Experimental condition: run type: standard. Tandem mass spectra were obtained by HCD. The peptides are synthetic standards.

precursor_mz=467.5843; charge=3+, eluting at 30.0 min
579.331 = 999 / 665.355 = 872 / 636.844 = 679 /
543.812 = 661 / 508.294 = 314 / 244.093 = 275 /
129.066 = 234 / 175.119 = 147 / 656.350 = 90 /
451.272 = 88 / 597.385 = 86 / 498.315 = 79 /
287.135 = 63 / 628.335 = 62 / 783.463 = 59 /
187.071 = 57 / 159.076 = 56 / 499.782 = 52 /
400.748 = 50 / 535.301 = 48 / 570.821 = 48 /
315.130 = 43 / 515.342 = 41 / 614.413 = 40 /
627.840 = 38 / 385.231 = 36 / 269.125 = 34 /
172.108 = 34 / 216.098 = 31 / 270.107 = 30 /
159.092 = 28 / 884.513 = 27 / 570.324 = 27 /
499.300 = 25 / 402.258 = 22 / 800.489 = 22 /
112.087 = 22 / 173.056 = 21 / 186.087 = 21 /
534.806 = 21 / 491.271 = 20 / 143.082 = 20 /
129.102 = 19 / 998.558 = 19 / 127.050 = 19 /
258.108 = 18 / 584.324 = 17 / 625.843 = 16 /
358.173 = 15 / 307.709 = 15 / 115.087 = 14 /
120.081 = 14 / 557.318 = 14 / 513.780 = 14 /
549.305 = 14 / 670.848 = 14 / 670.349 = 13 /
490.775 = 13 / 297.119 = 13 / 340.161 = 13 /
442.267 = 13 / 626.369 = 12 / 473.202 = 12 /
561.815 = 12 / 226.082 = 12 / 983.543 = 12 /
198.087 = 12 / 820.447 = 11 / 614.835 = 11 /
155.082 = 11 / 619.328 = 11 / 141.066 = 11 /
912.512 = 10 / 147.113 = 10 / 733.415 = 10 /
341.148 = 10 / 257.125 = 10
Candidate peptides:
1) AGDAANTWVLARR | confident, 99%
Mods: none
Elemental formula: C60H97N21O18
Monoisotopic mass: 1399.7320 Da
Cleavages seen: 11 of 12
Precursor neutral mass: 1399.731 Da
Order taken from the database: A11-R12
Peak annotations:
- y10^2, 579.331
- y12^2, 665.355
- y11^2, 636.844
- y9^2, 543.812
- y8^2, 508.294
- b3, 244.093
- b2, 129.066
- y1, 175.119
- y12-H2O^2, 656.350
- y7^2, 451.272
- y5-NH3, 597.385
- y4-NH3, 498.315
- a4, 287.135
- y11-NH3^2, 628.335
- y6-NH3, 783.463
- internal DA, 187.071
- internal DA-CO, 159.076
- y8-NH3^2, 499.782
- y6^2, 400.748
- y9-NH3^2, 535.301
- y10-NH3^2, 570.821
- b4, 315.130
- y4, 515.342
- y5, 614.413
- y11-H2O^2, 627.840
- y3-NH3, 385.231
- a3, 216.098
- imm W, 159.092
- y7-NH3, 884.513
- y10-H2O^2, 570.324
- y3, 402.258
- y6, 800.489
- imm R-NH3, 112.087
- internal GD, 173.056
- internal AN, 186.087
- y9-H2O^2, 534.806
- internal AA, 143.082
- y8-NH3, 998.558
- internal DAA, 258.108
- internal AANT, 358.173
- y5^2, 307.709
- internal AA-CO, 115.087
- b4-H2O, 297.119
- y7-H2O^2, 442.267
- b3-H2O, 226.082
- internal AAN, 257.125